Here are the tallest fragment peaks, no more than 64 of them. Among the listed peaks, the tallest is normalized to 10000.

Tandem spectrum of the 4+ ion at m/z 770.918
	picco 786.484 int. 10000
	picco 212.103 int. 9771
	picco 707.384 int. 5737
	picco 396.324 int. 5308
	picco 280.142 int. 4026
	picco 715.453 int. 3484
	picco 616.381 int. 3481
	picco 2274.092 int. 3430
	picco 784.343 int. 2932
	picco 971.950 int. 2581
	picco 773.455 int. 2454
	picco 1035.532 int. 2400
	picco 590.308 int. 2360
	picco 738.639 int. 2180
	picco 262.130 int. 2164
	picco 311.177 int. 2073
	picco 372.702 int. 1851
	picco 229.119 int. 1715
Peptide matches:
  AHAQSLVEAQPNVDKLVEDHLAVQSLIR | 60%
Observed mass: 3079.643 Da
Fragment annotation: 212.10 -> internal PN | 229.12 -> internal VE | 262.13 -> b3-H2O | 280.14 -> b3 | 590.31 -> b6-H2O | 616.38 -> y5 | 707.38 -> b7 | 715.45 -> y6 | 786.48 -> y7 | 1035.53 -> b10

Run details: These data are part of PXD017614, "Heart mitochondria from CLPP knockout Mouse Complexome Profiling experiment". Sampled organism(s): Mus musculus. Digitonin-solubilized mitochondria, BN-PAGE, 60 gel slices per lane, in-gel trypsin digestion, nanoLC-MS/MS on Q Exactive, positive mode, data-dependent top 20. The sample: material: heart mitochondria; extract: digitonin, BN-PAGE gel slices. Cleavage enzyme: trypsin. What were the spectra measured on? Q Exactive. Where isotope peaks gave a fragment's charge, it was converted to its singly charged m/z.